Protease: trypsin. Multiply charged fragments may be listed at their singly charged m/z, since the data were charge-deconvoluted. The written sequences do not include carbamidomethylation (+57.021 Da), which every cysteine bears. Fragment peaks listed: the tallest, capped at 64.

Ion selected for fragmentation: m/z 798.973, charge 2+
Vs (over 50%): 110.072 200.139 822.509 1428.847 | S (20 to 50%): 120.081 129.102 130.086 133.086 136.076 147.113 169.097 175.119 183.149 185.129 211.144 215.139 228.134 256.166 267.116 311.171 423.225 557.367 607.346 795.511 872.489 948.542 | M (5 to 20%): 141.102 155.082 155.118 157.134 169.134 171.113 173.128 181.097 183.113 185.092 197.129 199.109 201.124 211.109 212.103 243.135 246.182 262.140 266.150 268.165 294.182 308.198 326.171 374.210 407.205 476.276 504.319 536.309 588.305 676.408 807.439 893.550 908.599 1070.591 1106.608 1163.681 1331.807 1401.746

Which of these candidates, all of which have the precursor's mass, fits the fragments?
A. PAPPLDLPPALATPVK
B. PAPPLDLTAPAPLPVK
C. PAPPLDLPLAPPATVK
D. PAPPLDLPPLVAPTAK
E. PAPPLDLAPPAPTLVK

E, namely PAPPLDLAPPAPTLVK.

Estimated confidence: almost certain, 99%
Identified fragments:
147.11,y1
246.18,y2
557.37,y5
822.51,y8
893.55,y9
1331.81,y13
1428.85,y14
169.10,b2
266.15,b3
872.49,b9
129.10,y1-H2O
130.09,y1-NH3
141.10,a2
308.20,internal-PPL
326.17,internal-PLD
423.23,internal-PPLD
536.31,internal-PPLDL
607.35,internal-PPLDLA